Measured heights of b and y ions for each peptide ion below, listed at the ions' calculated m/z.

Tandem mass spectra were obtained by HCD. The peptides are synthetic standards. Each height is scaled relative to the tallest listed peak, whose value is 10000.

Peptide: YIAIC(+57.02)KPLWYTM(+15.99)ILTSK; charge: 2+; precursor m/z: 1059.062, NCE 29
147.1128 = 1200 y1,
234.1448 = 1400 y2,
277.1547 = 4800 b2,
335.1925 = 3501 y3,
348.1918 = 8198 b3,
448.2766 = 2300 y4,
461.2758 = 2400 b4,
749.4014 = 1300 b6,
828.9280 = 1300 y13^2,
835.4277 = 1200 b13^2,
885.4701 = 2300 y14^2,
920.9886 = 1600 y15^2,
959.5383 = 1500 b8,
1145.6176 = 1300 b9,
1368.7231 = 10000 y11,
1496.8181 = 1400 y12,
1656.8488 = 2100 y13,
1840.9700 = 1300 y15

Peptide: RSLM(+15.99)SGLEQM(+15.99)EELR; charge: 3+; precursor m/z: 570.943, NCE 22
175.1190 = 2000 y1,
252.6336 = 400 b4^2,
288.2030 = 1801 y2,
296.1496 = 500 b5^2,
324.6603 = 3301 b6^2,
347.1654 = 1100 y5^2,
357.2245 = 700 b3,
381.2024 = 2700 b7^2,
411.1947 = 3999 y6^2,
417.2456 = 1801 y3,
445.7237 = 2900 b8^2,
475.7160 = 2800 y7^2,
504.2599 = 1400 b4,
509.7529 = 1300 b9^2,
532.2581 = 1300 y8^2,
546.2882 = 5200 y4,
583.2706 = 4099 b10^2,
591.2919 = 900 b5,
604.2848 = 600 y10^2,
647.7919 = 800 b11^2,
648.3134 = 10000 b6,
693.3236 = 5200 y5,
761.3975 = 7100 b7,
768.8553 = 700 b13^2,
821.3822 = 5898 y6,
890.4400 = 3401 b8,
950.4247 = 3899 y7

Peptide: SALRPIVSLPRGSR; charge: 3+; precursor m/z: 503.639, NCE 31
159.0764 = 1250 b2,
175.1190 = 1250 y1,
286.6668 = 625 y5^2,
412.7531 = 625 b8^2,
428.2616 = 1250 b4,
541.3275 = 10000 y10^2,
638.3984 = 1250 b6,
667.8988 = 2500 b13^2,
824.4988 = 1875 b8

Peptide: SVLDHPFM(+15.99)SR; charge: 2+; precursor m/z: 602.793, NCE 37
175.1190 = 3555 y1,
187.1077 = 5332 b2,
262.1510 = 889 y2,
300.1918 = 444 b3,
327.1574 = 889 y5^2,
395.6869 = 1555 y6^2,
415.2187 = 222 b4,
453.2003 = 444 y7^2,
509.7424 = 667 y8^2,
552.2776 = 1777 b5,
556.2548 = 1111 y4,
649.3304 = 222 b6,
653.3076 = 10000 y5,
790.3665 = 2222 y6,
905.3934 = 889 y7,
1018.4775 = 667 y8

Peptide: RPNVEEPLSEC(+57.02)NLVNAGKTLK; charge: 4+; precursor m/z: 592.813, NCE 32
147.1128 = 1400 y1,
254.1611 = 1200 b2,
260.1969 = 400 y2,
298.6612 = 500 b5^2,
361.2445 = 800 y3,
363.1825 = 1000 b6^2,
366.2242 = 300 y7^2,
368.2041 = 1100 b3,
411.7089 = 900 b7^2,
415.7584 = 600 y8^2,
467.2725 = 3101 b4,
529.3218 = 200 y10^2,
546.3610 = 1000 y5,
548.6310 = 1300 y15^3,
596.3151 = 4299 b5,
609.3372 = 1899 y11^2,
617.3981 = 900 y6,
673.8585 = 900 y12^2,
717.3745 = 5298 y13^2,
725.3577 = 10000 b6,
731.4410 = 3799 y7,
773.9165 = 1200 y14^2,
822.4429 = 3899 y15^2,
830.5094 = 2700 y8,
886.9642 = 200 y16^2,
935.4945 = 500 b8,
943.5935 = 600 y9,
1004.4995 = 200 b18^2,
1057.6365 = 700 y10,
1151.5691 = 200 b10,
1217.6671 = 400 y11,
1433.7417 = 200 y13

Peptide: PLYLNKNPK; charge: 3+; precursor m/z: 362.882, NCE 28
147.1128 = 2900 y1,
211.1441 = 10000 b2,
243.6554 = 600 y4^2,
244.1656 = 9702 y2,
300.6768 = 700 y5^2,
357.2189 = 4700 y6^2,
358.2085 = 5400 y3,
365.2183 = 200 b6^2,
374.2074 = 9902 b3,
422.2398 = 600 b7^2,
438.7505 = 7402 y7^2,
470.7662 = 200 b8^2,
486.3035 = 3401 y4,
487.2915 = 2600 b4,
495.2926 = 4600 y8^2,
600.3464 = 5601 y5,
713.4304 = 5298 y6,
843.4723 = 300 b7,
876.4938 = 1300 y7

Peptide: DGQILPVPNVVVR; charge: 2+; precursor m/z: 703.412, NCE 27
173.0557 = 100 b2,
301.1143 = 3101 b3,
414.1983 = 2900 b4,
440.2742 = 200 y8^2,
496.8162 = 600 y9^2,
527.2824 = 1300 b5,
683.4199 = 800 y6,
723.4036 = 100 b7,
782.4883 = 100 y7,
879.5411 = 10000 y8,
992.6251 = 1899 y9,
1105.7092 = 500 y10

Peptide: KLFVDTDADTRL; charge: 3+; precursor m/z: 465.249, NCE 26
132.1019 = 300 y1,
242.1863 = 600 b2,
252.6425 = 200 y4^2,
288.1610 = 700 y5^2,
288.2030 = 500 y2,
302.1787 = 200 b5^2,
345.6745 = 200 y6^2,
352.7025 = 200 b6^2,
389.2547 = 10000 b3,
396.1983 = 300 y7^2,
410.2160 = 200 b7^2,
488.3231 = 2700 b4,
504.2776 = 9302 y4,
575.3148 = 6299 y5,
603.3501 = 4299 b5,
631.8224 = 200 b11^2,
690.3417 = 3401 y6,
704.3978 = 1200 b6,
791.3893 = 700 y7,
819.4247 = 4399 b7,
890.4618 = 300 b8,
906.4163 = 100 y8,
1005.4888 = 100 b9

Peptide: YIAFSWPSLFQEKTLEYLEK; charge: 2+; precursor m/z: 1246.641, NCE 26
276.1554 = 2500 y2,
277.1547 = 2300 b2,
348.1918 = 4500 b3,
389.2395 = 3201 y3,
495.2602 = 2900 b4,
552.3028 = 4900 y4,
582.2922 = 2800 b5,
681.3454 = 1500 y5,
768.3715 = 6099 b6,
794.4294 = 500 y6,
862.9589 = 7202 y14^2,
895.4771 = 2100 y7,
955.9985 = 7900 y15^2,
970.9933 = 600 b16^2,
999.5146 = 5498 y16^2,
1023.5721 = 900 y8,
1052.5249 = 500 b17^2,
1065.5404 = 900 b9,
1073.0488 = 7002 y17^2,
1108.5674 = 8599 y18^2,
1109.0670 = 10000 b18^2,
1152.6146 = 900 y9,
1173.5883 = 2600 b19^2,
1280.6732 = 700 y10,
1427.7417 = 2900 y11,
1627.8578 = 600 y13,
1724.9105 = 9102 y14

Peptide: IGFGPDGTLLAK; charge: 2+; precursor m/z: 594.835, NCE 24
147.1128 = 700 y1,
171.1128 = 1500 b2,
218.1499 = 1300 y2,
318.1812 = 1801 b3,
331.2340 = 500 y3,
375.2027 = 2400 b4,
407.7371 = 3101 y8^2,
436.2478 = 2000 y9^2,
444.3181 = 300 y4,
509.7820 = 10000 y10^2,
538.2928 = 2600 y11^2,
545.3657 = 200 y5,
587.2824 = 500 b6,
602.3872 = 1200 y6,
717.4141 = 300 y7,
814.4669 = 4399 y8,
858.4356 = 200 b9,
871.4883 = 5498 y9,
971.5197 = 300 b10,
1018.5568 = 1100 y10,
1042.5568 = 300 b11,
1075.5782 = 2700 y11

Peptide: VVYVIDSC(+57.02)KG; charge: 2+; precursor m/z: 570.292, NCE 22
199.1441 = 3999 b2,
204.1343 = 200 y2,
362.2074 = 2000 b3,
364.1649 = 200 y3,
451.1969 = 500 y4,
461.2758 = 1400 b4,
471.2235 = 2500 y8^2,
520.7577 = 200 y9^2,
532.7759 = 100 b9^2,
566.2239 = 1700 y5,
574.3599 = 400 b5,
679.3079 = 4099 y6,
689.3868 = 100 b6,
778.3763 = 2500 y7,
941.4397 = 10000 y8,
1040.5081 = 500 y9